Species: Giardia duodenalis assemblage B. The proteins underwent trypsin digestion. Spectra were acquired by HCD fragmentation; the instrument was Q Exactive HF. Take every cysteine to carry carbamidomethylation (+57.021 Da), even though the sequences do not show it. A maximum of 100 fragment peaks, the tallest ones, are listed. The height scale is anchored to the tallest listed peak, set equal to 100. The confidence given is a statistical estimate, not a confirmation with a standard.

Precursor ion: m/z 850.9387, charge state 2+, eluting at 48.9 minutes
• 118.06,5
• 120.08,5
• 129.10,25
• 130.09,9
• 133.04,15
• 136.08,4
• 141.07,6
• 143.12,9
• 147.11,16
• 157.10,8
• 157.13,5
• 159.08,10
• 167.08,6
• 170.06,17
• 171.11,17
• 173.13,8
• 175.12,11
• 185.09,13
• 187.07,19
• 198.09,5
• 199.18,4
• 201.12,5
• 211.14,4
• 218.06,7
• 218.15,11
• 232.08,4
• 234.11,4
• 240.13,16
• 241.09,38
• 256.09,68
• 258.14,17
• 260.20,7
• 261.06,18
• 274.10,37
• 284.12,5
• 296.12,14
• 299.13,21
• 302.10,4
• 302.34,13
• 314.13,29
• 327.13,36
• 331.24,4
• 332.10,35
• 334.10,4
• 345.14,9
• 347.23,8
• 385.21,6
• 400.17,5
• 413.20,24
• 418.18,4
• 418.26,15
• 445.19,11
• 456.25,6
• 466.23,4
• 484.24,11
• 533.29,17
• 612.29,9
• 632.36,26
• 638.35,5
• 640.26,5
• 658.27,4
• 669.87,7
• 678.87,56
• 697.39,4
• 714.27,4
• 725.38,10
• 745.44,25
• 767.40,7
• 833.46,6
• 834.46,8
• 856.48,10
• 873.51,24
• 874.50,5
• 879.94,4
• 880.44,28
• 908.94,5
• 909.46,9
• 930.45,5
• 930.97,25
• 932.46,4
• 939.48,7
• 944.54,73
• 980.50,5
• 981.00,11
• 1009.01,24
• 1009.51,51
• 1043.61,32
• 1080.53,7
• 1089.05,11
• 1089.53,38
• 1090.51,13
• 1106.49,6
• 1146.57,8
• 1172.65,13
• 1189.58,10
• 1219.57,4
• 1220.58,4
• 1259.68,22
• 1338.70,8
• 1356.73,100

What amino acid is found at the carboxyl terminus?
The residue is lysine (K).

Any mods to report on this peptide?
No, none to report.

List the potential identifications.
1. ADSAPSEVAQIVDASLK (confidence 0.99)

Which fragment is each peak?
147.11: y1 | 260.20: y2 | 347.23: y3 | 418.26: y4 | 533.29: y5 | 632.36: y6 | 745.44: y7 | 873.51: y8 | 944.54: y9 | 1043.61: y10 | 1172.65: y11 | 1259.68: y12 | 1356.73: y13 | 678.87: y13(2+) | 187.07: b2 | 274.10: b3 | 345.14: b4 | 658.27: b7 | 129.10: y1-18 | 130.09: y1-17 | 856.48: y8-17 | 669.87: y13-18(2+) | 256.09: b3-18 | 327.13: b4-18 | 640.26: b7-18 | 159.08: a2 | 143.12: internal-VA-28 | 157.10: internal-PS-28 | 167.08: internal-PS-18 | 171.11: internal-VA | 173.13: internal-SL-28 | 185.09: internal-PS | 201.12: internal-SL | 296.12: internal-PSE-18 | 314.13: internal-PSE | 413.20: internal-PSEV | 456.25: internal-QIVD | 484.24: internal-PSEVA

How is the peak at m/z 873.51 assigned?
Peak m/z 873.51 -> y8: the last 8 residues (QIVDASLK), charge 1+.

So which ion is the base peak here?
For m/z 1356.73, the assignment is y13: the last 13 residues (PSEVAQIVDASLK), charge 1+.

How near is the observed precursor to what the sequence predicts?
A theoretical m/z of 850.9387 puts the error at 0.0 ppm.